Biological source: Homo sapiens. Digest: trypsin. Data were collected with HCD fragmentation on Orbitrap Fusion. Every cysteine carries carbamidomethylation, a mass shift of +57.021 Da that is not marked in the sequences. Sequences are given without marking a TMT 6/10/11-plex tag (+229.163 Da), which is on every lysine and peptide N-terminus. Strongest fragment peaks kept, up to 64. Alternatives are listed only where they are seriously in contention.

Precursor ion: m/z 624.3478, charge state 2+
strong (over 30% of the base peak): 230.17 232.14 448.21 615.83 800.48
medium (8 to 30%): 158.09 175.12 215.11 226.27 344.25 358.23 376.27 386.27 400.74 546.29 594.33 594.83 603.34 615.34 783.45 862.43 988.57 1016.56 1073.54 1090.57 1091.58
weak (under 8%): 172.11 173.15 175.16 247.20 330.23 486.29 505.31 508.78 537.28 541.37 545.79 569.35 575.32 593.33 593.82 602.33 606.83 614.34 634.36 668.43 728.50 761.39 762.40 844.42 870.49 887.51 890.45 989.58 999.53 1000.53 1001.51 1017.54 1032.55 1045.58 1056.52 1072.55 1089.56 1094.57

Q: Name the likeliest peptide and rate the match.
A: RTVVDSEGR
Assignment confidence: confident, 99%

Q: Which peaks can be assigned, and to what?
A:
mz,ion
175.12,y1
232.14,y2
448.21,y4
761.39,y7
862.43,y8
386.27,b1
800.48,b5
400.74,b5++
887.51,b6
1016.56,b7
508.78,b7++
537.28,b8++
158.09,y1-NH3
215.11,y2-NH3
844.42,y8-H2O
569.35,b3-NH3
668.43,b4-NH3
783.45,b5-NH3
870.49,b6-NH3
999.53,b7-NH3
615.34,prec-H2O++
615.83,prec-NH3++
230.17,whole tag
1000.53,b7-NH3 13C

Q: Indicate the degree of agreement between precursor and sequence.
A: The m/z calculates to 624.3489, so the error is -1.8 ppm.

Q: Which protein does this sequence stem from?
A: HCLS1-associated protein X-1 (HAX1, O00165), residues 227 to 235.

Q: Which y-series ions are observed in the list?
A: y1, y2, y4, y7 and y8.